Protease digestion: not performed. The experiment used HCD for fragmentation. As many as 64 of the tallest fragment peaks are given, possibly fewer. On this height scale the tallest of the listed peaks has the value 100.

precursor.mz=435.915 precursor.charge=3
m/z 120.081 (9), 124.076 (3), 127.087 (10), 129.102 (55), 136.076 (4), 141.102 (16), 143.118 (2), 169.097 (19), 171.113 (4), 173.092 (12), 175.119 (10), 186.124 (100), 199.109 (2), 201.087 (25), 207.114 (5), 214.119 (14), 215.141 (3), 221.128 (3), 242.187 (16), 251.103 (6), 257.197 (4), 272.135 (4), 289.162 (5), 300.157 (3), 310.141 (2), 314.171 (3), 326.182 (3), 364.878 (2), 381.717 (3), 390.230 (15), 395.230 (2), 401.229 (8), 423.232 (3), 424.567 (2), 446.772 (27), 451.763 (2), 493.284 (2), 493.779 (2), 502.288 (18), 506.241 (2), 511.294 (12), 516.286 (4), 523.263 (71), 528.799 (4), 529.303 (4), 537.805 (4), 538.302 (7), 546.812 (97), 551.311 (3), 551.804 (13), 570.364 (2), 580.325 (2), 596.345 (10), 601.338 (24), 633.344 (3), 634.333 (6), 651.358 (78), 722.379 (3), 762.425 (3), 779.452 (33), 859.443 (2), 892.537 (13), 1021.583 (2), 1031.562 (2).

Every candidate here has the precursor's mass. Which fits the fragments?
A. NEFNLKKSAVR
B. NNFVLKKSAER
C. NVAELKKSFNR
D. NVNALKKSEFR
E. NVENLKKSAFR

Candidate C: NVAELKKSFNR. b and y ions matched in the spectrum: 2 for A, 2 for B, 14 for C, 4 for D and 4 for E.

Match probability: 99%
Assigned peaks: 120.08 -> Imm-F | 143.12 -> int. VA-28 | 171.11 -> int. VA | 173.09 -> int. AE-28 | 175.12 -> y1 | 186.12 -> a2 | 201.09 -> int. AE | 214.12 -> b2 | 242.19 -> int. LK | 257.20 -> int. KK | 272.14 -> y2-17 | 289.16 -> y2 | 300.16 -> int. VAE | 314.17 -> int. AEL | 326.18 -> y5^2+ | 364.88 -> y9^3+ | 381.72 -> y6-17^2+ | 390.23 -> y6^2+ | 446.77 -> y7^2+ | 502.29 -> y8-18^2+ | 506.24 -> y4-17 | 511.29 -> y8^2+ | 523.26 -> y4 | 537.81 -> y9-18^2+ | 538.30 -> y9-17^2+ | 546.81 -> y9^2+ | 596.35 -> y10^2+ | 633.34 -> y5-18 | 634.33 -> y5-17 | 651.36 -> y5 | 762.43 -> y6-17 | 779.45 -> y6 | 892.54 -> y7 | 1021.58 -> y8